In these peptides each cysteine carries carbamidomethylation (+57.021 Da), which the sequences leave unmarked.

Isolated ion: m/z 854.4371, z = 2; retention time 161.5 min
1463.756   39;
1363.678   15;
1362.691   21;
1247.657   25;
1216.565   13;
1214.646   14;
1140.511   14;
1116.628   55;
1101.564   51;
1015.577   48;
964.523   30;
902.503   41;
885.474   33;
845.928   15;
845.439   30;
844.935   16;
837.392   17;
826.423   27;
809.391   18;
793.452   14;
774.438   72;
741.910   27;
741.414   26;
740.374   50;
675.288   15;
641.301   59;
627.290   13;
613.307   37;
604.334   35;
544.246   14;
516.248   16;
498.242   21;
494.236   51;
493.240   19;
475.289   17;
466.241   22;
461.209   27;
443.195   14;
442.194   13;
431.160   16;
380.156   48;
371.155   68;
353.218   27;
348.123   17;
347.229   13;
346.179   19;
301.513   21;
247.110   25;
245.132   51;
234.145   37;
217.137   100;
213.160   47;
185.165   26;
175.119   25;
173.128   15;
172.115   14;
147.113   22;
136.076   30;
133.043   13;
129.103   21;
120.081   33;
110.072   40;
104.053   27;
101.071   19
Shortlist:
1) MLTDMTLQGIEQISK: confident, 99%
Chemical formula: C72H126N18O25S2 | Monoisotopic mass: 1706.8583 Da | Bond coverage: 12 of 14 | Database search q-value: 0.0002 | Peptide ends: one end was not made by the enzyme
Identified fragments: {"217.137": "a2", "774.438": "y7", "1116.628": "y10", "245.132": "b2", "1015.577": "y9", "902.503": "y8", "1463.756": "y13", "234.145": "y2", "604.334": "y5", "885.474": "y8-17", "845.439": "precursor-18^2+", "104.053": "imm. M", "461.209": "b4", "1247.657": "y11", "147.113": "y1", "129.103": "y1-18", "1362.691": "y12", "346.179": "b3", "101.071": "imm. Q", "348.123": "int. TDM", "475.289": "y4", "845.928": "precursor-17^2+", "675.288": "b6-18", "443.195": "b4-18", "347.229": "y3", "1216.565": "b11-17"}

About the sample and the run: Protease used: trypsin. Instrument: Q Exactive (fragmentation by HCD).